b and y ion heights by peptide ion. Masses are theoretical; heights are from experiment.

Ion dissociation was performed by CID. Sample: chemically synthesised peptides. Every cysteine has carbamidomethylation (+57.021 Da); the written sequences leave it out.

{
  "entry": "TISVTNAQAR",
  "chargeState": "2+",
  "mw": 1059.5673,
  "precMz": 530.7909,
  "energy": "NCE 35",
  "Mz": [175.119,215.139,246.156,302.171,330.675,374.215,401.239,423.725,445.252,480.267,502.287,559.295,616.330,660.342,687.367,759.411,815.426,846.443,886.463],
  "rel_int": [3,24,4,5,2,9,3,14,8,1,4,11,2,30,2,9,1,100,2],
  "annotation": ["y1","b2","y2","b3","y6^2","y3","b4","y8^2","y4","y9^2","b5","y5","b6","y6","b7","y7","b8","y8","b9"]
}

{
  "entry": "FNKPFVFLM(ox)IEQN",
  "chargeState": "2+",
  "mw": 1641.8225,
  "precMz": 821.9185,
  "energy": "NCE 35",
  "Mz": [390.214,503.246,634.335,650.281,691.363,733.403,748.384,755.892,763.365,880.472,910.434,993.556,1009.502,1140.591,1253.623,1382.718],
  "rel_int": [15,15,15,31,15,85,15,100,38,31,38,31,8,23,54,31],
  "annotation": ["b3","y4","b5","y5","y11^2","b6","y12^2","b12^2","y6","b7","y7","b8","y8","b9","y10","b11"]
}

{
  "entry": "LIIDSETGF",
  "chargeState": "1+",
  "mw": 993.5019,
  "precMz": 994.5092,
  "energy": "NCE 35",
  "Mz": [324.155,340.259,453.198,455.286,540.230,542.318,655.257,671.361,768.341,772.409,829.430,881.425],
  "rel_int": [6,9,5,14,38,14,25,60,64,92,100,1],
  "annotation": ["y3","b3","y4","b4","y5","b5","y6","b6","y7","b7","b8","y8"]
}

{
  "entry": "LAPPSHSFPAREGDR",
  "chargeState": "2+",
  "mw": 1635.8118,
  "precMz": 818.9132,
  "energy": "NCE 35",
  "Mz": [347.167,474.238,476.210,586.284,603.325,678.326,690.357,703.348,726.853,731.857,762.371,800.401,837.425,947.469,1034.501,1161.616,1290.659,1452.698,1462.707],
  "rel_int": [8,2,4,6,4,6,8,2,100,25,12,29,2,2,4,4,13,4,58],
  "annotation": ["y3","y8^2","y4","y10^2","b6","y12^2","b7","y6","y13^2","b14^2","y14^2","y7","b8","y8","y9","b11","b12","y13","b14"]
}

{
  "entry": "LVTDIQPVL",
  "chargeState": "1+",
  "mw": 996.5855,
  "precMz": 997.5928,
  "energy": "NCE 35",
  "Mz": [328.223,429.234,456.282,542.318,569.366,670.377,684.393,767.430,785.440,866.498],
  "rel_int": [4,11,15,25,3,100,1,8,8,50],
  "annotation": ["y3","b4","y4","b5","y5","b6","y6","b7","y7","b8"]
}

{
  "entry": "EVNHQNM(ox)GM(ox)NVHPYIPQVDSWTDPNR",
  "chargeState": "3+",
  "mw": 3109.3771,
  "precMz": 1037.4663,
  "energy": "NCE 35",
  "Mz": [343.161,386.215,394.688,438.204,480.220,501.242,537.211,545.252,594.232,602.289,608.279,609.281,643.766,657.807,712.296,714.349,722.322,760.822,788.369,795.881,842.354,844.407,869.357,875.401,898.896,912.937,926.378,947.422,962.471,990.428,1011.451,1019.492,1060.986,1073.414,1089.496,1093.010,1118.499,1121.521,1162.015,1187.457,1217.555,1252.060,1255.055,1286.525,1305.579,1314.607,1316.089,1363.092,1384.619,1411.619,1423.584,1427.691,1441.640,1468.640,1520.637,1590.755,1687.807,1796.784],
  "rel_int": [2,43,1,2,2,1,2,1,2,3,5,1,5,3,18,3,5,5,3,2,9,22,6,35,42,18,6,2,26,11,10,90,3,3,7,2,25,8,1,3,2,11,2,11,2,100,31,61,2,2,15,14,5,3,1,9,45,6],
  "annotation": ["b3","y3","y6^2","y7^2","b4","y4","b9^2","y9^2","b10^2","y5","b5","y10^2","b11^2","y11^2","b12^2","y12^2","b6","b13^2","y6","y13^2","b14^2","y14^2","b7","y7","b15^2","y15^2","b8","b16^2","y16^2","y8","b17^2","y17^2","b18^2","b9","y9","y18^2","b19^2","y19^2","b20^2","b10","y10","y21^2","b21^2","b11","b22^2","y11","y22^2","b23^2","y23^2","b24^2","b12","y12","y24^2","b25^2","b13","y13","y14","b15"]
}

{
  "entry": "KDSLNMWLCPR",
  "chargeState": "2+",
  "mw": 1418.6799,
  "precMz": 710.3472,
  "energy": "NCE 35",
  "Mz": [244.129,272.172,331.161,345.168,431.707,432.202,438.208,444.245,488.728,494.750,545.286,558.288,574.765,588.786,623.291,646.300,689.329,731.366,862.406,875.408,976.449,988.492,1089.533,1148.523,1176.565,1245.575,1291.592],
  "rel_int": [10,24,1,4,3,72,3,10,3,3,66,10,8,3,3,18,44,100,61,15,79,39,20,23,51,4,72],
  "annotation": ["b2","y2","b3","b6^2","y6^2","y3","b7^2","b4","y7^2","b8^2","y4","b5","b9^2","y9^2","b10^2","y10^2","b6","y5","y6","b7","y7","b8","y8","b9","y9","b10","y10"]
}

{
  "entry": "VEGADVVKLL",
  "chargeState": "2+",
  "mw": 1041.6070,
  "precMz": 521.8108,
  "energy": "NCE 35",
  "Mz": [229.118,245.186,286.140,343.726,357.177,373.281,399.721,407.755,456.263,472.349,571.418,670.341,686.445,757.482,798.436,814.503,911.520,943.546],
  "rel_int": [37,22,9,1,12,39,4,2,40,46,36,32,32,5,35,100,28,5],
  "annotation": ["b2","y2","b3","y6^2","b4","y3","b8^2","y8^2","b9^2","y4","y5","b7","y6","y7","b8","y8","b9","y9"]
}

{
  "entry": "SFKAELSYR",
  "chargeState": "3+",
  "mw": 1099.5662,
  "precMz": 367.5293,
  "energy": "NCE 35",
  "Mz": [175.119,213.111,235.108,269.653,282.145,338.182,382.203,425.214,433.740,434.240,507.274,538.298,563.282,676.366,738.378],
  "rel_int": [4,16,14,14,8,53,5,100,53,29,15,11,30,7,1],
  "annotation": ["y1","y3^2","b2","y4^2","b5^2","y2","b7^2","y3","y7^2","b4","y8^2","y4","b5","b6","y6"]
}

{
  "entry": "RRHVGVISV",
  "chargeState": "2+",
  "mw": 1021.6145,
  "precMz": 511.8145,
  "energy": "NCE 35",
  "Mz": [205.118,303.683,313.210,353.217,409.759,433.764,453.275,710.420],
  "rel_int": [17,17,25,42,83,17,100,33],
  "annotation": ["y2","b5^2","b2","b6^2","b7^2","y8^2","b8^2","y7"]
}

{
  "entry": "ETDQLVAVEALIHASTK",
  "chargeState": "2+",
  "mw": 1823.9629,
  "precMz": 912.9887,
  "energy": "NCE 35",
  "Mz": [335.193,406.230,474.183,543.289,570.325,587.267,619.859,656.373,676.401,686.336,710.378,740.430,757.373,769.457,797.944,839.936,840.494,848.467,856.441,969.536,985.484,1056.521,1068.605,1139.642,1169.605,1238.710,1282.689,1351.794,1419.748,1490.785,1577.817],
  "rel_int": [4,7,2,20,6,8,2,17,2,10,1,16,9,16,8,4,26,5,12,57,5,6,41,100,7,43,4,9,7,6,2],
  "annotation": ["y3","y4","b4","y5","y11^2","b5","y12^2","y6","y13^2","b6","b13^2","y14^2","b7","y7","y15^2","b16^2","y8","y16^2","b8","y9","b9","b10","y10","y11","b11","y12","b12","y13","b13","b14","b15"]
}

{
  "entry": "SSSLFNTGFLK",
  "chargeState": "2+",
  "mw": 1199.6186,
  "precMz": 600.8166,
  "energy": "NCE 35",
  "Mz": [175.071,260.197,262.103,375.187,407.265,413.727,464.287,470.269,513.785,522.256,557.301,565.334,636.299,679.377,737.346,794.368,826.446,939.530,941.436,1026.562,1054.520],
  "rel_int": [3,8,5,12,9,4,12,5,40,14,9,16,4,49,4,3,100,16,5,23,8],
  "annotation": ["b2","y2","b3","b4","y3","y7^2","y4","y8^2","y9^2","b5","y10^2","y5","b6","y6","b7","b8","y7","y8","b9","y9","b10"]
}

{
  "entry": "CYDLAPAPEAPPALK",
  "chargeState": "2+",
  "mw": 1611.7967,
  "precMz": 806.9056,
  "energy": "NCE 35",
  "Mz": [324.101,439.128,525.340,552.212,596.377,623.249,791.339,822.472,893.509,990.562,1017.435,1061.599,1088.472,1174.683,1289.710,1466.698],
  "rel_int": [1,10,8,6,4,31,7,11,2,100,2,18,7,2,2,2],
  "annotation": ["b2","b3","y5","b4","y6","b5","b7","y8","y9","y10","b9","y11","b10","y12","y13","b14"]
}